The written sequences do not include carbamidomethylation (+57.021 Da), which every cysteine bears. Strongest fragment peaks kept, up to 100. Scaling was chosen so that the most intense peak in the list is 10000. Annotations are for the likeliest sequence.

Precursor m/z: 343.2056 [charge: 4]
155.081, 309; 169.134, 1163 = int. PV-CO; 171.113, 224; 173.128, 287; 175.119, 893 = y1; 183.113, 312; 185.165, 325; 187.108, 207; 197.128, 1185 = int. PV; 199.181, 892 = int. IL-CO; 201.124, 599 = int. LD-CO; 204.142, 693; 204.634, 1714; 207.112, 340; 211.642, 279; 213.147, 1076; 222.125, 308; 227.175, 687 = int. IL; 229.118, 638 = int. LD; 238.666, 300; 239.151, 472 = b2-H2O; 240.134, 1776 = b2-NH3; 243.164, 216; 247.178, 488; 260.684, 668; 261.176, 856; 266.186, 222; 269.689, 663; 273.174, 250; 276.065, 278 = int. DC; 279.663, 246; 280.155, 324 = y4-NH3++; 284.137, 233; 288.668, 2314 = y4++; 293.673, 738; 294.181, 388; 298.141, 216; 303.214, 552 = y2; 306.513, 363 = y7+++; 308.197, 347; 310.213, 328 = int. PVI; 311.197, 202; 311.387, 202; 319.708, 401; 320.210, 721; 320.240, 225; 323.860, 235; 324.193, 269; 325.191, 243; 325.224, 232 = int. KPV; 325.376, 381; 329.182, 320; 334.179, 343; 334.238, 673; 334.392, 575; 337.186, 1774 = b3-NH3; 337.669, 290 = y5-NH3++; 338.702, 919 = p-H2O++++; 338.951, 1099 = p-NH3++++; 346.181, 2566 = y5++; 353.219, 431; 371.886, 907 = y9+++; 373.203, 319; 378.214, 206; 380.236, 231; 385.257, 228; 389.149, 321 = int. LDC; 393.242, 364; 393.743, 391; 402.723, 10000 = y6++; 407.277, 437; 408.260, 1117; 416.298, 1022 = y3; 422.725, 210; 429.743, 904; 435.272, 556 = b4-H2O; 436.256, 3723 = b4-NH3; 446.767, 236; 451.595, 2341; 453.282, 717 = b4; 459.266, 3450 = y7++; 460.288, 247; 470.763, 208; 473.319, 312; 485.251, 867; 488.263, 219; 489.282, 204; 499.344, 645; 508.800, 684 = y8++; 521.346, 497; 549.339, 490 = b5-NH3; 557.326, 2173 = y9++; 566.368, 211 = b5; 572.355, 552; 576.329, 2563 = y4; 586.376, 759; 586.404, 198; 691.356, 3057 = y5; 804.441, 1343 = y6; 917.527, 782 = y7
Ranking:
1. QKPVILDCLKR [high, 99%]
Modified residues: only the fixed ones
Monoisotopic mass: 1368.7911 Da
Explained intensity: 64%
Protein match: WW domain protein (TGME49_306220, A0A125YQ80)
Taxon: Toxoplasma gondii
Neutral mass: 1368.793 Da
Order not shown by the fragments: Q1-K2

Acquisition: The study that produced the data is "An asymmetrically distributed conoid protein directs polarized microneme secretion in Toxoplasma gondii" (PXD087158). The sample analysed here came from Toxoplasma gondii ME49. The sample: extract: streptavidin enrichment of biotinylated proteins, in-gel tryptic digest. The peptides come from proteins digested with trypsin.